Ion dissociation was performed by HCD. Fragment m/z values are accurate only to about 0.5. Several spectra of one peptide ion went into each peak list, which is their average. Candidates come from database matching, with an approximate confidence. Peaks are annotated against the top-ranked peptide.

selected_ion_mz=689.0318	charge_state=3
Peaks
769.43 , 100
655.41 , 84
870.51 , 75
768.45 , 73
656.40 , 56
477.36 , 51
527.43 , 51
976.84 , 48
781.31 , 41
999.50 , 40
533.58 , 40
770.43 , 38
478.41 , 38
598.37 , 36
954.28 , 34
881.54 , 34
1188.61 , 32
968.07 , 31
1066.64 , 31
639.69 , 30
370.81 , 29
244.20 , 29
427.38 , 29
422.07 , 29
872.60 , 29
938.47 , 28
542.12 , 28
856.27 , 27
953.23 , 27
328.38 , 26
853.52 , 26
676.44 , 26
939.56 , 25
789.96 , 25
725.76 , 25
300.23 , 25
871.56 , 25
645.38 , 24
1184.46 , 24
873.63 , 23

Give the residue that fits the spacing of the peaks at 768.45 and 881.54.
The step is 113.09; leucine or isoleucine (L/I) has residue mass 113.08 and matches it.

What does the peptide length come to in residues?
Peptide length = 20 residues.

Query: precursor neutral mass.
First m/z − 1.00728, then × 3: 2064.074 Da.

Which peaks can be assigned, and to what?
527.43 y5; 598.37 y6 +A; 655.41 y7 +G; 328.38 y7(2+); 769.43 y8 +N; 870.51 y9 +T; 999.50 y10 +E; 976.84 y19(2+); 768.45 b7; 881.54 b8 +L; 938.47 b9 +G; 1066.64 b10 +Q; 533.58 b10(2+); 853.52 y9-17 or a8; 770.43 y8 13C

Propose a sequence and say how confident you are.
1) IPLSHGYLGQETNGAGGL(+6.02)FK - near certain

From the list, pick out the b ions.
b7, b8, b9 and b10.

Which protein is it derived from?
6-phospho-beta-glucosidase (chbF, P17411), residues 102 to 121.

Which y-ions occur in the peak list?
y5, y6, y7, y8, y9, y10 and y19.